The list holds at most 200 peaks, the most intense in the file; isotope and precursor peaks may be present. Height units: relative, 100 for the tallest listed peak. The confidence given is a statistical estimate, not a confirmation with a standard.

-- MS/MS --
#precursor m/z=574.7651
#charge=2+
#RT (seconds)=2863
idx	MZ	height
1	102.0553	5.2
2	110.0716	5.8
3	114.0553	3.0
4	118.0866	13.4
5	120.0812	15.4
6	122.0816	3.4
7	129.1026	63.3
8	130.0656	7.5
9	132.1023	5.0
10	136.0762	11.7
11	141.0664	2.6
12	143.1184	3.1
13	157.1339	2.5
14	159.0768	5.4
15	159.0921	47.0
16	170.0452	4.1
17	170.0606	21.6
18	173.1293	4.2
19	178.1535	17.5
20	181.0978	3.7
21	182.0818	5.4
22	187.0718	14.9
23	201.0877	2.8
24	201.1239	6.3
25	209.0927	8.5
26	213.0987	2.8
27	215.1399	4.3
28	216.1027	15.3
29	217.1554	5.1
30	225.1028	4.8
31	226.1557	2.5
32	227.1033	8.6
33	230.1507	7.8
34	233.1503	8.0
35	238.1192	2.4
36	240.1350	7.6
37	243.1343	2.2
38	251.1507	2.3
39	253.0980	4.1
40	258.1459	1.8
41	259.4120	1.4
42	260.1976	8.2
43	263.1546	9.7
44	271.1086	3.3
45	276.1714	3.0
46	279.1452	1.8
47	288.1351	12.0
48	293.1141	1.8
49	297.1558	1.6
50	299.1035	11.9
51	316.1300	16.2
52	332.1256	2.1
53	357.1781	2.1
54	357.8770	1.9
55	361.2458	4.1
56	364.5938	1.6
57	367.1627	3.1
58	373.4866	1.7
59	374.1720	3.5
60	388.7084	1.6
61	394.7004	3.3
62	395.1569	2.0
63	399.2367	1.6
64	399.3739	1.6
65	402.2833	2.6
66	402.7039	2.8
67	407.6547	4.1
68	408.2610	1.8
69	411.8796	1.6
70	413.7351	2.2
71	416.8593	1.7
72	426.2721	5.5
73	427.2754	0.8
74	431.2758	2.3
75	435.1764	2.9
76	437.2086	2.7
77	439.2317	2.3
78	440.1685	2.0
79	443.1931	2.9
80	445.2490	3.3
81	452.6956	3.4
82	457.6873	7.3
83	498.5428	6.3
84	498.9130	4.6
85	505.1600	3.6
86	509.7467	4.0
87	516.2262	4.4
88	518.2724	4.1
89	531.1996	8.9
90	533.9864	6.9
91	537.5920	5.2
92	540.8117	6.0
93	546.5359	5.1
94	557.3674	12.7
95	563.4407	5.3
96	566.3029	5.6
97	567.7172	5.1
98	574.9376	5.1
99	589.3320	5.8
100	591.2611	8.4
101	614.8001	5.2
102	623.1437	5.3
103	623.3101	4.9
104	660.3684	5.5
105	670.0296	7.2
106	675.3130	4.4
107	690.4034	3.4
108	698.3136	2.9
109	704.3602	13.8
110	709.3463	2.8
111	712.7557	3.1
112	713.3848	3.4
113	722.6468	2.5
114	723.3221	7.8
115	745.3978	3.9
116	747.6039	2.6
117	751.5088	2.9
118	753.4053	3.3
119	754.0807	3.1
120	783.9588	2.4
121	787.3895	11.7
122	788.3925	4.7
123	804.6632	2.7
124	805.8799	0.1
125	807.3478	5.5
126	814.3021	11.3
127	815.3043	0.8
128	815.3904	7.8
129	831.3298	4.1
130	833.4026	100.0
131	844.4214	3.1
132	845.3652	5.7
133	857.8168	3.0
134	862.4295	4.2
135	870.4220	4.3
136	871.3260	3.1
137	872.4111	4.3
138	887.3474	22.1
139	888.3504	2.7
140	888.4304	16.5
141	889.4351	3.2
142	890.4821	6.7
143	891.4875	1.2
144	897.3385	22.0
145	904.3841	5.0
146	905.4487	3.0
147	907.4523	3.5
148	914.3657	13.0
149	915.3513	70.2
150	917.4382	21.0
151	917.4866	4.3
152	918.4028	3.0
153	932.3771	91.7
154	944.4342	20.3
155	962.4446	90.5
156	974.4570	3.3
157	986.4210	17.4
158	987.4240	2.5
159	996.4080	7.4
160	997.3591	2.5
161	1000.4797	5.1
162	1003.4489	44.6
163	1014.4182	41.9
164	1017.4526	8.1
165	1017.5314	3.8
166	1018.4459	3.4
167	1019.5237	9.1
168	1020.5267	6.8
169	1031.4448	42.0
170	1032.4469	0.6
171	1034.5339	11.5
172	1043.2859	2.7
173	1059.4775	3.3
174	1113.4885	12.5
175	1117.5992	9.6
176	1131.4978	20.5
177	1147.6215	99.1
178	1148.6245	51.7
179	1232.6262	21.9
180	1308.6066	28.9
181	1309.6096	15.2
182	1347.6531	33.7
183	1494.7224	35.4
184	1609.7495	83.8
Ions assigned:
y1 +V	118.0866
y2 +V	217.1554
y5 +RDT	589.3320
y6 +D	704.3602
y7 +E	833.4026
y8 +E	962.4446
b2 +WE	316.1300
b6	831.3298
b7 +T	932.3771
b8 +V	1031.4448
b8^2	516.2262
y7-H2O	815.3904
y8-H2O	944.4342
b6-NH3	814.3021
b6-NH3^2	407.6547
b7-H2O	914.3657
b7-NH3	915.3513
b7-H2O^2	457.6873
b8-NH3	1014.4182
a2	288.1351
a7	904.3841
a8	1003.4489
imm E	102.0553
imm W	159.0921
b6-NH3 iso1	815.3043
b8 iso1	1032.4469
Interpretation: WEEDRDTVV
Reliability: near certain, 99%
PTMs: none; Formula: C49H73N13O19; Explained intensity: 35%; Cleavages seen: 7 of 8; Organism: Homo sapiens; Observed mass: 1147.516 Da

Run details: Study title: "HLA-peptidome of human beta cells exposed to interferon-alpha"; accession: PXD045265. The sample under study is from Homo sapiens. Recorded for this sample: strain: ECN90 beta-cell line; material: pancreatic beta cells; treatment: interferon-alpha; fraction: odd HPLC fractions pool. These peptides were analyzed without prior protease digestion. Run on Q Exactive HF.